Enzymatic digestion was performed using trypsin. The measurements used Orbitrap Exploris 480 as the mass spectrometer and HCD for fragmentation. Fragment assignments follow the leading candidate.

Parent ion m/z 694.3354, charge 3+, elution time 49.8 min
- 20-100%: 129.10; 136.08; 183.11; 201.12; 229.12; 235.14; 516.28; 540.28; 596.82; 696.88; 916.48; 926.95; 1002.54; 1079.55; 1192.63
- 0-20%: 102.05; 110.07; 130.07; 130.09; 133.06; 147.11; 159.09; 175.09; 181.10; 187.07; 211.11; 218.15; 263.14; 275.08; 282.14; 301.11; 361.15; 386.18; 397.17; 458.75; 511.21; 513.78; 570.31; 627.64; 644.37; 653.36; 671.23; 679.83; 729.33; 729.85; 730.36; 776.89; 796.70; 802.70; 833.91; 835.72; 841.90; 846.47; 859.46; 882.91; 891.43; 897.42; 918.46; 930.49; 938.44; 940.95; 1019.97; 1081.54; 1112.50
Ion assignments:
a1 102.05
y1-H2O 129.10
y1-NH3 130.09
imm(Y) 136.08
y1 147.11
int(AD) 187.07
a2 201.12
b2-H2O 211.11
y2 218.15
b2 229.12
int(NC[+57.0215]) 275.08
b3-H2O 282.14
int(ADN) 301.11
int(C[+57.0215]SI) 361.15
b4-H2O 397.17
y10++ 458.75
b5-H2O 511.21
y5 516.28
y11++ 540.28
y12++ 596.82
y6 644.37
y13++ 653.36
y14++ 696.88
y15++ 776.89
y16++ 833.91
y9 859.46
y17-NH3++ 882.91
y17++ 891.43
y10 916.48
y18++ 926.95
y11 1079.55
y12 1192.63
Proposed peptides:
1. EVADNC[+57.0215]SILYGGSAKPSNAK: 0.99
Modified residues: carbamidomethylation on C6; Chemical formula: C87H141N25O32S; Monoisotopic mass: 2079.9895 Da; Bond coverage: 14 of 19; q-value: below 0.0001; From protein: Triosephosphate isomerase (tpiA, A0A139LST5); Organism: Bacteroides intestinalis; Order taken from the database: E1-V2, G12-A14, P16-N18